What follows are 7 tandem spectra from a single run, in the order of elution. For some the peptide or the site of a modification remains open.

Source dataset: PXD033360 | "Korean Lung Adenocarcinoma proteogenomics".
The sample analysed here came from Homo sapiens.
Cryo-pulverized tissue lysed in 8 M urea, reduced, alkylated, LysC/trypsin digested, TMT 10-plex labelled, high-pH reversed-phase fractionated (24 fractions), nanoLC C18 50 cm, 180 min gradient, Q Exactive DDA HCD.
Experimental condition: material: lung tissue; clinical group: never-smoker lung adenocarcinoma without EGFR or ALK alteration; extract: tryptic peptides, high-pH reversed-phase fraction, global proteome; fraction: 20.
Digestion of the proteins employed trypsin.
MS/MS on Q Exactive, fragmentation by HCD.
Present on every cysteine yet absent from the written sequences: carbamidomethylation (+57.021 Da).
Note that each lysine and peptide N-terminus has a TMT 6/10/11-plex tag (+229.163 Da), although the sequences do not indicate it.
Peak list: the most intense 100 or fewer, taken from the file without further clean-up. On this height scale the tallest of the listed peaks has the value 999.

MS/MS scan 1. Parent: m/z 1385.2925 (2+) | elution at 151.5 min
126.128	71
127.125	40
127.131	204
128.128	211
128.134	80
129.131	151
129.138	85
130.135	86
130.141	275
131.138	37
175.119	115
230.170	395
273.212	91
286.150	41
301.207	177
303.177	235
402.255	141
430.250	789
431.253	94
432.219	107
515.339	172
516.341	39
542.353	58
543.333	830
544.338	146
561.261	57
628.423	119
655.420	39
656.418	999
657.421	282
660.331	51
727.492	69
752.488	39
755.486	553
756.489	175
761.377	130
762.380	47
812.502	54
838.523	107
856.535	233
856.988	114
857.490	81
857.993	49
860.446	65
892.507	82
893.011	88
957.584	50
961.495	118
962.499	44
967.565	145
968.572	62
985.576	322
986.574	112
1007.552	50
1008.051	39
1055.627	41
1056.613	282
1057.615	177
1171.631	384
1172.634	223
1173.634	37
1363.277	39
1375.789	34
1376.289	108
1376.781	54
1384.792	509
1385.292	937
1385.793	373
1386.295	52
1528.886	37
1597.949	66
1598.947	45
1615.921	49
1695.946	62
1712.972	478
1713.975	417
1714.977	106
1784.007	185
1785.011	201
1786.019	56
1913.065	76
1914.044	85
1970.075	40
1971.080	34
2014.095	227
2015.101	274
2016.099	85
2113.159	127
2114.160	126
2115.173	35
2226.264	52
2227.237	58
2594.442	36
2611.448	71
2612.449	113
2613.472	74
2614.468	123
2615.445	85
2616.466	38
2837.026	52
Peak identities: 175.119 y1 | 303.177 y2 | 432.219 y3 | 561.261 y4 | 660.331 y5 | 761.377 y6 | 860.446 y7 | 961.495 y8 | 1171.631 y10 | 1528.886 y11 | 1615.921 y12 | 1712.972 y13 | 856.988 y13 2+ | 1784.007 y14 | 892.507 y14 2+ | 1913.065 y15 | 2014.095 y16 | 1007.552 y16 2+ | 2113.159 y17 | 2226.264 y18 | 301.207 b1 | 430.250 b2 | 543.333 b3 | 656.418 b4 | 755.486 b5 | 856.535 b6 | 985.576 b7 | 1056.613 b8 | 1597.949 b11 | 286.150 y2-NH3 | 1695.946 y13-NH3 | 838.523 b6-H2O | 967.565 b7-H2O | 273.212 a1 | 402.255 a2 | 515.339 a3 | 628.423 a4 | 727.492 a5 | 957.584 a7 | 1375.789 p-H2O 2+ | 1376.289 p-NH3 2+ | 1384.792 p 2+ | 542.353 internal PSK | 752.488 internal PSKPI | 230.170 tag ion | 126.128 tag reporter | 127.125 tag reporter | 127.131 tag reporter | 128.128 tag reporter | 128.134 tag reporter | 129.131 tag reporter | 129.138 tag reporter | 130.135 tag reporter | 130.141 tag reporter | 131.138 tag reporter | 431.253 b2 isotope | 516.341 a3 isotope | 544.338 b3 isotope | 657.421 b4 isotope | 756.489 b5 isotope | 762.380 y6 isotope | 857.490 y13 2+ isotope | 857.993 y13 2+ 2nd isotope | 893.011 y14 2+ isotope | 962.499 y8 isotope | 968.572 b7-H2O isotope | 986.574 b7 isotope | 1008.051 y16 2+ isotope | 1057.615 b8 isotope | 1172.634 y10 isotope | 1173.634 y10 2nd isotope | 1376.781 p-NH3 2+ isotope | 1385.292 p 2+ isotope | 1385.793 p 2+ 2nd isotope | 1386.295 p 2+ 3rd isotope | 1598.947 b11 isotope | 1713.975 y13 isotope | 1714.977 y13 2nd isotope | 1785.011 y14 isotope | 1786.019 y14 2nd isotope | 2015.101 y16 isotope | 2016.099 y16 2nd isotope | 2114.160 y17 isotope | 2115.173 y17 2nd isotope
ID: AELLVTEAPSKPITVTVEEQR at M+1
Chance of being right: 0.99
Modified residues: only the fixed ones; Chemical formula: C117[13C]8H212N28[15N]2O39; Explained intensity: 94%; Backbone bonds with an ion: 19 of 20; Residues the ladder does not order: P12-I13

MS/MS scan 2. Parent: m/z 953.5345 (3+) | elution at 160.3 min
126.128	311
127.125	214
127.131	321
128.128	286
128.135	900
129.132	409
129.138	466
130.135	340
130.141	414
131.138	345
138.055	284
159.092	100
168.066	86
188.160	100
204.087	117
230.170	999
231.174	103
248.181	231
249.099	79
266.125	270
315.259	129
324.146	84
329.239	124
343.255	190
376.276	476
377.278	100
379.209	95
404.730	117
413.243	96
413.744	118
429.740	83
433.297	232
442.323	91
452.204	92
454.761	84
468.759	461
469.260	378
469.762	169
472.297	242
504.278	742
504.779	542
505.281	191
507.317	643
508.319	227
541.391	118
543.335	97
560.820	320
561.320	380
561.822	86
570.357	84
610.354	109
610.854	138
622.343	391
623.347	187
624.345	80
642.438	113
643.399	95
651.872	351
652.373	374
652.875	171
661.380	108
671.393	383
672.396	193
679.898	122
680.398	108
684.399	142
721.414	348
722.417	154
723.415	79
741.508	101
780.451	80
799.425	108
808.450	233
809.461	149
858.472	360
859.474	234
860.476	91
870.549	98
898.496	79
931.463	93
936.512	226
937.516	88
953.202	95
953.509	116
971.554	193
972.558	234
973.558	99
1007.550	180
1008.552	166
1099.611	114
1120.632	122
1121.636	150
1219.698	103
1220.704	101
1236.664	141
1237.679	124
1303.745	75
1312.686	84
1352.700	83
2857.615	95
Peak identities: 376.276 y1 | 507.317 y2 | 622.343 y3 | 721.414 y4 | 858.472 y5 | 429.740 y5 2+ | 971.554 y6 | 1099.611 y7 | 1236.664 y8 | 343.255 b1 | 472.297 b2 | 543.335 b3 | 671.393 b4 | 808.450 b5 | 404.730 b5 2+ | 936.512 b6 | 468.759 b6 2+ | 1007.550 b7 | 504.278 b7 2+ | 1120.632 b8 | 560.820 b8 2+ | 1219.698 b9 | 610.354 b9 2+ | 651.872 b10-H2O 2+ | 315.259 a1 | 643.399 a4 | 266.125 internal QH | 324.146 internal WH | 379.209 internal HQL | 452.204 internal WHQ | 159.092 immonium W | 230.170 tag ion | 126.128 tag reporter | 127.125 tag reporter | 127.131 tag reporter | 128.128 tag reporter | 128.135 tag reporter | 129.132 tag reporter | 129.138 tag reporter | 130.135 tag reporter | 130.141 tag reporter | 131.138 tag reporter | 231.174 tag ion isotope | 377.278 y1 isotope | 469.260 b6 2+ isotope | 469.762 b6 2+ 2nd isotope | 504.779 b7 2+ isotope | 505.281 b7 2+ 2nd isotope | 508.319 y2 isotope | 561.320 b8 2+ isotope | 561.822 b8 2+ 2nd isotope | 610.854 b9 2+ isotope | 623.347 y3 isotope | 624.345 y3 2nd isotope | 652.373 b10-H2O 2+ isotope | 652.875 b10-H2O 2+ 2nd isotope | 672.396 b4 isotope | 722.417 y4 isotope | 723.415 y4 2nd isotope | 859.474 y5 isotope | 860.476 y5 2nd isotope | 937.516 b6 isotope | 972.558 y6 isotope | 973.558 y6 2nd isotope | 1008.552 b7 isotope | 1121.636 b8 isotope | 1220.704 b9 isotope
ID: LEAQHQALVTLWHQLHVDMK at M+3
Chance of being right: 0.99
Modified residues: only the fixed ones; Chemical formula: C124[13C]8H209N33[15N]2O33S; Explained intensity: 82%; Backbone bonds with an ion: 17 of 19; Residues the ladder does not order: T10-W12

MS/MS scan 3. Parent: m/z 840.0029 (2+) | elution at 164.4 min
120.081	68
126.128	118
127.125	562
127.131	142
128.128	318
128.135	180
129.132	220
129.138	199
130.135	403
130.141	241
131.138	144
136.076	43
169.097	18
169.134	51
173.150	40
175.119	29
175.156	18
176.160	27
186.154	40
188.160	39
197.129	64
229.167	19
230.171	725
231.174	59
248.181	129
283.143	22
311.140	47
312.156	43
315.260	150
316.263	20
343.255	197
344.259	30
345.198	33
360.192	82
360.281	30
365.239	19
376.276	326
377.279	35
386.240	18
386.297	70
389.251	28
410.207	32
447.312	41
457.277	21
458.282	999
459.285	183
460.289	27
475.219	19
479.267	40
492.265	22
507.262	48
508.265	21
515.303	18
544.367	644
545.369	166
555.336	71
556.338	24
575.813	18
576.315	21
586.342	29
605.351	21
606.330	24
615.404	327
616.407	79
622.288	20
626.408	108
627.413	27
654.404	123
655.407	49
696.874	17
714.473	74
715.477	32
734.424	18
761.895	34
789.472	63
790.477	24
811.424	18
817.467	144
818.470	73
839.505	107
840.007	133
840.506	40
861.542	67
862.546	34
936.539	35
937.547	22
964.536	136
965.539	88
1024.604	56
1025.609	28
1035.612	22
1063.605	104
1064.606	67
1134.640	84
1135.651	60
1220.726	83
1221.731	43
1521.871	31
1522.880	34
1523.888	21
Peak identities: 376.276 y1 | 447.312 y2 | 544.367 y3 | 615.404 y4 | 714.473 y5 | 861.542 y6 | 1024.604 y7 | 1220.726 y9 | 343.255 b1 | 458.282 b2 | 555.336 b3 | 654.404 b4 | 817.467 b5 | 964.536 b6 | 1063.605 b7 | 1134.640 b8 | 315.260 a1 | 626.408 a4 | 789.472 a5 | 936.539 a6 | 1035.612 a7 | 839.505 p 2+ | 169.097 internal AP | 169.134 internal PV-CO | 197.129 internal PV | 283.143 internal YF-CO | 311.140 internal YF | 312.156 internal DPV | 360.192 internal PVY | 410.207 internal VYF | 475.219 internal DPVY | 507.262 internal PVYF | 606.330 internal PVYFV | 120.081 immonium F | 136.076 immonium Y | 230.171 tag ion | 126.128 tag reporter | 127.125 tag reporter | 127.131 tag reporter | 128.128 tag reporter | 128.135 tag reporter | 129.132 tag reporter | 129.138 tag reporter | 130.135 tag reporter | 130.141 tag reporter | 131.138 tag reporter | 231.174 tag ion isotope | 316.263 a1 isotope | 344.259 b1 isotope | 377.279 y1 isotope | 459.285 b2 isotope | 460.289 b2 2nd isotope | 508.265 internal PVYF isotope | 545.369 y3 isotope | 556.338 b3 isotope | 616.407 y4 isotope | 627.413 a4 isotope | 655.407 b4 isotope | 715.477 y5 isotope | 790.477 a5 isotope | 818.470 b5 isotope | 840.007 p 2+ isotope | 840.506 p 2+ 2nd isotope | 862.546 y6 isotope | 937.547 a6 isotope | 965.539 b6 isotope | 1025.609 y7 isotope | 1064.606 b7 isotope | 1135.651 b8 isotope | 1221.731 y9 isotope
ID: LDPVYFVAPAK at M+1
Chance of being right: 0.99
Modified residues: only the fixed ones; Chemical formula: C76[13C]8H130N14[15N]2O19; Explained intensity: 91%; Backbone bonds with an ion: 10 of 10; Residues the ladder does not order: none

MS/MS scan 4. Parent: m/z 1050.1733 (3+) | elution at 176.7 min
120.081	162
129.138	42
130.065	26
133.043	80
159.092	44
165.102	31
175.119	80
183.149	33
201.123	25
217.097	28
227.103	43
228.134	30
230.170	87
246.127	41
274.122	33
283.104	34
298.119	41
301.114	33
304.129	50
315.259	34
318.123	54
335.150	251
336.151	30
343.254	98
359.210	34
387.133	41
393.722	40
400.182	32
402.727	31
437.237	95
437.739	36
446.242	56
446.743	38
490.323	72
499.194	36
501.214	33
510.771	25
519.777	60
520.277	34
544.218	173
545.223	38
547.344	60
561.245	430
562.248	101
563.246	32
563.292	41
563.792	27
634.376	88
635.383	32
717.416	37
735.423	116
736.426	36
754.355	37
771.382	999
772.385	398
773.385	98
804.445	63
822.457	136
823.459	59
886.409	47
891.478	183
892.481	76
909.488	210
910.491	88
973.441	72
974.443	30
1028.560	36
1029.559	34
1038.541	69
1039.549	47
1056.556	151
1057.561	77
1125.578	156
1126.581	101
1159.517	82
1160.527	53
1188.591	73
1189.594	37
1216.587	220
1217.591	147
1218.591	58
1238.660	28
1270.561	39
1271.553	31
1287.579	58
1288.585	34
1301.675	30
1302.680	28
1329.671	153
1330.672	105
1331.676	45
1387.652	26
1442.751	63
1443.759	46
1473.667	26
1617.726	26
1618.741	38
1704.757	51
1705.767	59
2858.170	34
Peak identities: 175.119 y1 | 335.150 y2 | 561.245 y4 | 771.382 y6 | 886.409 y7 | 973.441 y8 | 1159.517 y9 | 1287.579 y10 | 1473.667 y12 | 1617.726 y14 | 1704.757 y15 | 343.254 b1 | 490.323 b2 | 547.344 b3 | 634.376 b4 | 735.423 b5 | 822.457 b6 | 909.488 b7 | 1056.556 b8 | 1216.587 b9 | 1329.671 b10 | 1442.751 b11 | 318.123 y2-NH3 | 544.218 y4-NH3 | 754.355 y6-NH3 | 1270.561 y10-NH3 | 717.416 b5-H2O | 804.445 b6-H2O | 891.478 b7-H2O | 1038.541 b8-H2O | 315.259 a1 | 1028.560 a8 | 1188.591 a9 | 1301.675 a10 | 201.123 internal IS | 227.103 internal PE | 228.134 internal VQ | 246.127 internal CL-CO | 274.122 internal CL | 387.133 internal PEC | 437.237 internal PLPE | 120.081 immonium F | 133.043 immonium C(cam) | 159.092 immonium W | 230.170 tag ion | 129.138 tag reporter | 336.151 y2 isotope | 545.223 y4-NH3 isotope | 562.248 y4 isotope | 563.246 y4 2nd isotope | 635.383 b4 isotope | 736.426 b5 isotope | 772.385 y6 isotope | 773.385 y6 2nd isotope | 823.459 b6 isotope | 892.481 b7-H2O isotope | 910.491 b7 isotope | 974.443 y8 isotope | 1029.559 a8 isotope | 1039.549 b8-H2O isotope | 1057.561 b8 isotope | 1160.527 y9 isotope | 1189.594 a9 isotope | 1217.591 b9 isotope | 1218.591 b9 2nd isotope | 1271.553 y10-NH3 isotope | 1288.585 y10 isotope | 1302.680 a10 isotope | 1330.672 b10 isotope | 1331.676 b10 2nd isotope | 1443.759 b11 isotope | 1618.741 y14 isotope | 1705.767 y15 isotope
ID: LFGSTSSFCLISGSSVQWSDPLPECR at M+2
Chance of being right: 0.99
Modified residues: only the fixed ones; Chemical formula: C135[13C]4H213N34[15N]O44S2; Explained intensity: 86%; Backbone bonds with an ion: 21 of 25; Residues the ladder does not order: G13-S14, S15-V16, P21-L22, P23-E24

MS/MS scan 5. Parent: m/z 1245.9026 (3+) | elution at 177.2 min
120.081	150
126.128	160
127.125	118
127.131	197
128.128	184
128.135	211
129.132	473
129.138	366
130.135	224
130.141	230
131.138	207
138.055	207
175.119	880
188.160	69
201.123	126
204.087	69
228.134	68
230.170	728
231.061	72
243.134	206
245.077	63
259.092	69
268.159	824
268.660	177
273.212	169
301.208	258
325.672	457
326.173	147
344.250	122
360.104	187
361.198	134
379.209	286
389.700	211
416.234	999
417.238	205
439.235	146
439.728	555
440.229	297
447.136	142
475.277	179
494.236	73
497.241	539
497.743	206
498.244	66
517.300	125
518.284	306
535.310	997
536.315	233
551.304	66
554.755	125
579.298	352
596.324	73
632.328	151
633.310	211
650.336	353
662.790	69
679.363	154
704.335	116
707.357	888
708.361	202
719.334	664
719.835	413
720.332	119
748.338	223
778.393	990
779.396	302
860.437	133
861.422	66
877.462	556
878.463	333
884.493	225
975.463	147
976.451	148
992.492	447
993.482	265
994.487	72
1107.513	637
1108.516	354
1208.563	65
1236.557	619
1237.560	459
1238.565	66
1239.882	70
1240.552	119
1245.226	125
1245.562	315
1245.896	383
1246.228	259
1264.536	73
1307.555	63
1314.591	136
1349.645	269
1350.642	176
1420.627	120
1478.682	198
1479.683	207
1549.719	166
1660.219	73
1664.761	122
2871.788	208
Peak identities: 175.119 y1 | 535.310 y4 | 268.159 y4 2+ | 650.336 y5 | 325.672 y5 2+ | 439.728 y7 2+ | 993.482 y8 | 497.241 y8 2+ | 554.755 y9 2+ | 662.790 y11 2+ | 719.334 y12 2+ | 301.208 b1 | 416.234 b2 | 579.298 b3 | 707.357 b4 | 778.393 b5 | 877.462 b6 | 992.492 b7 | 1107.513 b8 | 1236.557 b9 | 1349.645 b10 | 1478.682 b11 | 1549.719 b12 | 517.300 y4-H2O | 518.284 y4-NH3 | 632.328 y5-H2O | 633.310 y5-NH3 | 748.338 y6-NH3 | 861.422 y7-NH3 | 976.451 y8-NH3 | 1307.555 y11-NH3 | 1420.627 y12-NH3 | 860.437 b6-NH3 | 975.463 b7-NH3 | 273.212 a1 | 551.304 a3 | 679.363 a4 | 1208.563 a9 | 1245.226 p 3+ | 201.123 internal IS | 228.134 internal NL | 231.061 internal DD | 243.134 internal EI | 245.077 internal DE | 259.092 internal EE | 360.104 internal DDE | 361.198 internal GFR | 447.136 internal SEDD | 120.081 immonium F | 230.170 tag ion | 126.128 tag reporter | 127.125 tag reporter | 127.131 tag reporter | 128.128 tag reporter | 128.135 tag reporter | 129.132 tag reporter | 129.138 tag reporter | 130.135 tag reporter | 130.141 tag reporter | 131.138 tag reporter | 268.660 y4 2+ isotope | 326.173 y5 2+ isotope | 417.238 b2 isotope | 440.229 y7 2+ isotope | 497.743 y8 2+ isotope | 498.244 y8 2+ 2nd isotope | 536.315 y4 isotope | 708.361 b4 isotope | 719.835 y12 2+ isotope | 720.332 y12 2+ 2nd isotope | 779.396 b5 isotope | 878.463 b6 isotope | 994.487 y8 isotope | 1108.516 b8 isotope | 1237.560 b9 isotope | 1238.565 b9 2nd isotope | 1245.562 p 3+ isotope | 1245.896 p 3+ 2nd isotope | 1246.228 p 3+ 3rd isotope | 1350.642 b10 isotope | 1479.683 b11 isotope
ID: ADYQAVDDEIEANLEEFDISEDDIDDGFRR at M+2
Chance of being right: 0.85
Competing matches: ADYQAVDDEIEAN[+0.9840]LEEFDISEDDIDDGFRR at M+1 (prob. 0.15)
Either deamidation, or the instrument picked a heavier isotope.
Modified residues: only the fixed ones; Chemical formula: C156[13C]4H238N39[15N]O63; Explained intensity: 90%; Backbone bonds with an ion: 20 of 29; Residues the ladder does not order: N13-D18, S20-E21, I24-D25, G27-R29

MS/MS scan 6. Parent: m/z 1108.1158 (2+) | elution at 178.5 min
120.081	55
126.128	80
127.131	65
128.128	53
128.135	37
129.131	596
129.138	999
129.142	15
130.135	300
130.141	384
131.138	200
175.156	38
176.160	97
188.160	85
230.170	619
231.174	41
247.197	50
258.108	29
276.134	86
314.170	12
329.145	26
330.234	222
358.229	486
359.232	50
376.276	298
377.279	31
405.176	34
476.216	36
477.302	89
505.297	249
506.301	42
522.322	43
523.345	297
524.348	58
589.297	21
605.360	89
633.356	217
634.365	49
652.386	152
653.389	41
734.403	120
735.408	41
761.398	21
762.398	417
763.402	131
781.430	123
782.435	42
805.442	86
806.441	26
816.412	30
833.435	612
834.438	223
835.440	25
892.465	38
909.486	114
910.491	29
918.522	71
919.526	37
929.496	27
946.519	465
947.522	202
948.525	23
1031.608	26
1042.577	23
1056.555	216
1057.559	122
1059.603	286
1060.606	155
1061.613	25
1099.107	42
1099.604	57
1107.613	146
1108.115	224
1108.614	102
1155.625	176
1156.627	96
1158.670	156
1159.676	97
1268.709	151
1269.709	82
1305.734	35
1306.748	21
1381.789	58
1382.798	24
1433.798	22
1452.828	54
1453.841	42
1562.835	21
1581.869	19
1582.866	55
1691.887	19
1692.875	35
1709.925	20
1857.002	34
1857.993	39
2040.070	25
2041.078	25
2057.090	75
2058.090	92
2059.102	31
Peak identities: 376.276 y1 | 523.345 y2 | 652.386 y3 | 781.430 y4 | 909.486 y5 | 1056.555 y6 | 1155.625 y7 | 1268.709 y8 | 1381.789 y9 | 1452.828 y10 | 1581.869 y11 | 1709.925 y12 | 1857.002 y13 | 358.229 b1 | 505.297 b2 | 633.356 b3 | 762.398 b4 | 833.435 b5 | 946.519 b6 | 1059.603 b7 | 1158.670 b8 | 1305.734 b9 | 1433.798 b10 | 1562.835 b11 | 1691.887 b12 | 892.465 y5-NH3 | 816.412 b5-NH3 | 929.496 b6-NH3 | 1042.577 b7-NH3 | 330.234 a1 | 477.302 a2 | 605.360 a3 | 734.403 a4 | 805.442 a5 | 918.522 a6 | 1031.608 a7 | 1099.107 p-NH3 2+ | 1107.613 p 2+ | 258.108 internal QE | 276.134 internal FQ | 314.170 internal EAI | 329.145 internal QEA | 405.176 internal FQE | 476.216 internal FQEA | 120.081 immonium F | 230.170 tag ion | 126.128 tag reporter | 127.131 tag reporter | 128.128 tag reporter | 128.135 tag reporter | 129.131 tag reporter | 129.138 tag reporter | 129.142 tag reporter | 130.135 tag reporter | 130.141 tag reporter | 131.138 tag reporter | 231.174 tag ion isotope | 359.232 b1 isotope | 377.279 y1 isotope | 506.301 b2 isotope | 524.348 y2 isotope | 634.365 b3 isotope | 653.389 y3 isotope | 735.408 a4 isotope | 763.402 b4 isotope | 782.435 y4 isotope | 806.441 a5 isotope | 834.438 b5 isotope | 835.440 b5 2nd isotope | 910.491 y5 isotope | 919.526 a6 isotope | 947.522 b6 isotope | 948.525 b6 2nd isotope | 1057.559 y6 isotope | 1060.606 b7 isotope | 1061.613 b7 2nd isotope | 1099.604 p-NH3 2+ isotope | 1108.115 p 2+ isotope | 1108.614 p 2+ 2nd isotope | 1156.627 y7 isotope | 1159.676 b8 isotope | 1269.709 y8 isotope | 1306.748 b9 isotope | 1382.798 y9 isotope | 1453.841 y10 isotope | 1582.866 y11 isotope | 1857.993 y13 isotope
ID: QFQEAIIVFQEEFK at M+1
Chance of being right: 0.99
Modified residues: only the fixed ones; Chemical formula: C99[13C]8H162N20[15N]2O28; Explained intensity: 95%; Backbone bonds with an ion: 13 of 13; Residues the ladder does not order: none

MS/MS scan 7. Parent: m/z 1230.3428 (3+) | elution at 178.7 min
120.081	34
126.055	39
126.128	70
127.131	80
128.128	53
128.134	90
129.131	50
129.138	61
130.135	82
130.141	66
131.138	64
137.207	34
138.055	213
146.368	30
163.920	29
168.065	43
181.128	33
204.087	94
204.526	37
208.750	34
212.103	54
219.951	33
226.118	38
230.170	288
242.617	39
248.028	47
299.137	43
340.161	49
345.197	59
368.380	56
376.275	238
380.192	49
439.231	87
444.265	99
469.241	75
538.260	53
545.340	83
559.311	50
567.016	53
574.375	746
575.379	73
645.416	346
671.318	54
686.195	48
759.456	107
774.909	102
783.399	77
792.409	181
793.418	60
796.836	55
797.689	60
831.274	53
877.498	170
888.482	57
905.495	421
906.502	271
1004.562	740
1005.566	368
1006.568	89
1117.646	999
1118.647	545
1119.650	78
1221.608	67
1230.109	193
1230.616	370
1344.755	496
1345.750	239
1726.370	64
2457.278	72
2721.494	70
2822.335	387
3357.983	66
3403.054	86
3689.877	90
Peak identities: 376.275 y1 | 574.375 y3 | 645.416 y4 | 759.456 y5 | 1344.755 y11 | 345.197 b1 | 444.265 b2 | 792.409 b6 | 905.495 b7 | 1004.562 b8 | 1117.646 b9 | 877.498 a7 | 212.103 internal PGG | 226.118 internal PAG | 299.137 internal PGGS | 340.161 internal PAGN | 439.231 internal PAGNV | 469.241 internal PGGSVA | 120.081 immonium F | 230.170 tag ion | 126.128 tag reporter | 127.131 tag reporter | 128.128 tag reporter | 128.134 tag reporter | 129.131 tag reporter | 129.138 tag reporter | 130.135 tag reporter | 130.141 tag reporter | 131.138 tag reporter | 575.379 y3 isotope | 793.418 b6 isotope | 906.502 b7 isotope | 1005.566 b8 isotope | 1006.568 b8 2nd isotope | 1118.647 b9 isotope | 1119.650 b9 2nd isotope | 1345.750 y11 isotope
ID: DVGFGSLVIPGGSVASNLATSALPAGNVFNAPTK at M+2
Chance of being right: 0.75
Competing matches: DVGFGSLVIPGGSVASN[+0.9840]LATSALPAGNVFNAPTK at M+1 (prob. 0.10)
Either deamidation, or the instrument picked a heavier isotope.